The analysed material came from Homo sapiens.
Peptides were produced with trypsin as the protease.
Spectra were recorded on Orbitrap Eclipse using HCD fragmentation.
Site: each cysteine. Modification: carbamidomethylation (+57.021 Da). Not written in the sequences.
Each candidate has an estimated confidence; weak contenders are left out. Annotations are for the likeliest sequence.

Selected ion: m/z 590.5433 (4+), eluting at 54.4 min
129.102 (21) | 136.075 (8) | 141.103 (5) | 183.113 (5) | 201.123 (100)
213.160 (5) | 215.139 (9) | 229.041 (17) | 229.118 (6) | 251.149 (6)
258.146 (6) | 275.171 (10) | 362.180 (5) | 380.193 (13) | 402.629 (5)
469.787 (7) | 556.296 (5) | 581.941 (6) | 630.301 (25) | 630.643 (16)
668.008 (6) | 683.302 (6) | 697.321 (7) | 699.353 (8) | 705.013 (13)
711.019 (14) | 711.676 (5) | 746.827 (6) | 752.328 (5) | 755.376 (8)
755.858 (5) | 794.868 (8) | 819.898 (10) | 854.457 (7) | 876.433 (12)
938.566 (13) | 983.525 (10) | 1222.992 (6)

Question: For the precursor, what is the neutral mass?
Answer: 2358.144 Da, from (m/z − 1.00728) × 4.

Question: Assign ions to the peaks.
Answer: 129.10 -> y1-18, 201.12 -> a2, 215.14 -> internal TL, 229.12 -> b2, 251.15 -> internal LH, 258.15 -> y2-17, 275.17 -> y2, 362.18 -> internal ELH-18, 380.19 -> internal ELH, 556.30 -> y9^2, 630.30 -> y16^3, 668.01 -> y17^3, 711.02 -> y18^3, 755.38 -> y13^2, 794.87 -> b14-18^2, 819.90 -> y14^2, 854.46 -> y7, 876.43 -> y15^2, 983.53 -> y8

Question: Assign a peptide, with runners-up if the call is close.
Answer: {"DIELHLESSSHQETLDHIQK": "99%"}

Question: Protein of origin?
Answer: DBIRD complex subunit ZNF326 (ZNF326, Q5BKZ1), residues 326 to 345.

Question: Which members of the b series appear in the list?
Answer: b2.

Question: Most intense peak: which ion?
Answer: The peak at m/z 201.123 belongs to a2, i.e. the first 2 residues (DI), charge 1+, minus CO.

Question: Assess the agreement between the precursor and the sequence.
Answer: From the calculated m/z, 590.5436, an error of -0.5 ppm follows.